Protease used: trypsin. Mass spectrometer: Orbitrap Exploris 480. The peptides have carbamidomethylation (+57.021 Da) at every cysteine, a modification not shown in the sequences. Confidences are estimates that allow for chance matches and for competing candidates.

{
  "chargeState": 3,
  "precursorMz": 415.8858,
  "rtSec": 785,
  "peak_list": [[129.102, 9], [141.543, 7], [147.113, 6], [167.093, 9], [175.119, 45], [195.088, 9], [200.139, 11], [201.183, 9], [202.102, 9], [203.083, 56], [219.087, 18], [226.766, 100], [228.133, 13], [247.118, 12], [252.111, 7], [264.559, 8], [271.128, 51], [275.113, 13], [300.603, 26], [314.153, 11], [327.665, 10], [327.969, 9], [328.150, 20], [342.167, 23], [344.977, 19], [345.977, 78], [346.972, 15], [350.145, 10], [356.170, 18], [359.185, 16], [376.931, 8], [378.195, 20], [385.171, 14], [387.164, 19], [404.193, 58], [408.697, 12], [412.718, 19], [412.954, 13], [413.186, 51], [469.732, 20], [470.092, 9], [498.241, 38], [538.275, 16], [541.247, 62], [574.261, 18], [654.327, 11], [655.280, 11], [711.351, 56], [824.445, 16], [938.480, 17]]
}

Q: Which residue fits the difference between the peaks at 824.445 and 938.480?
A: The two peaks differ by 114.035; this matches asparagine (N), residue mass 114.043.

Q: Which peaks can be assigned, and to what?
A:
  175.119 y_1
  271.128 y_4^2
  327.665 y_5^2
  359.185 y_9^3
  378.195 y_10^3
  387.164 y_3-NH3
  404.193 y_3
  412.718 y_7^2
  538.275 y_9^2
  541.247 y_4
  654.327 y_5
  711.351 y_6
  824.445 y_7
  938.480 y_8

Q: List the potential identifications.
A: LGHNLGIHNDR
P(correct): 99%
Close rivals: n/a